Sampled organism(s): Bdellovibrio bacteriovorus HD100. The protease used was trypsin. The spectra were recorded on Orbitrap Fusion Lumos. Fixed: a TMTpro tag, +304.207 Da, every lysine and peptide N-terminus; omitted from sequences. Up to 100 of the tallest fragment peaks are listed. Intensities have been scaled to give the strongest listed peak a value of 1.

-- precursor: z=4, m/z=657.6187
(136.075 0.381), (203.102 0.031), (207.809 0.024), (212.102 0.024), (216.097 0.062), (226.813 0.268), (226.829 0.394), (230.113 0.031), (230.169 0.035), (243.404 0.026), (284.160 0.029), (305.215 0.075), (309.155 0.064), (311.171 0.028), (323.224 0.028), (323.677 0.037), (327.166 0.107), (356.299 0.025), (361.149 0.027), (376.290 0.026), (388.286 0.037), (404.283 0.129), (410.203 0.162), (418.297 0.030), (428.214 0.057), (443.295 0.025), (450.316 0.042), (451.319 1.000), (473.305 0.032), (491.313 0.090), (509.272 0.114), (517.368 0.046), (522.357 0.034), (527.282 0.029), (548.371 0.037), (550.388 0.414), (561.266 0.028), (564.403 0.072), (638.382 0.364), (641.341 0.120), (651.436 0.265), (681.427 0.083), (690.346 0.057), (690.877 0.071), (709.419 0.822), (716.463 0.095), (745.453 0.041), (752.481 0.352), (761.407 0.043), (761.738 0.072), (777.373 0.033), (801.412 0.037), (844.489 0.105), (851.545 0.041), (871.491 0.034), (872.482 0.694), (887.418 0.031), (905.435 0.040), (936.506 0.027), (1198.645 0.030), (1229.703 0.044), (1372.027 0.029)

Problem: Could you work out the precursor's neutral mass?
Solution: 2626.446 Da, found by subtracting 1.00728 from the m/z and multiplying the difference by 4.

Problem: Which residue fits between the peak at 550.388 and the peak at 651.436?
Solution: The observed gap, 101.048, agrees with the residue mass of threonine (T), 101.048.

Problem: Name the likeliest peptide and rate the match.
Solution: VSFAYPTQTVYSQVTTVK
Probability correct: 99%

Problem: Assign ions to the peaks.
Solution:
136.075 → Y immonium
203.102 → internal TT
212.102 → internal TQ-H2O
216.097 → internal SQ
230.113 → internal TQ
305.215 → cleaved tag
309.155 → internal PTQ-H2O
327.166 → internal PTQ
376.290 → a(1)
404.283 → b(1)
428.214 → internal PTQT
451.319 → y(1)
473.305 → b(2)-H2O
491.313 → b(2)
527.282 → internal PTQTV
550.388 → y(2)
638.382 → b(3)
651.436 → y(3)
681.427 → a(4)
690.346 → internal PTQTVY
709.419 → b(4)
752.481 → y(4)
844.489 → a(5)
851.545 → y(5)
872.482 → b(5)
1198.645 → b(8)
1229.703 → y(8)

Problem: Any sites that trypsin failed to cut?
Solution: Zero.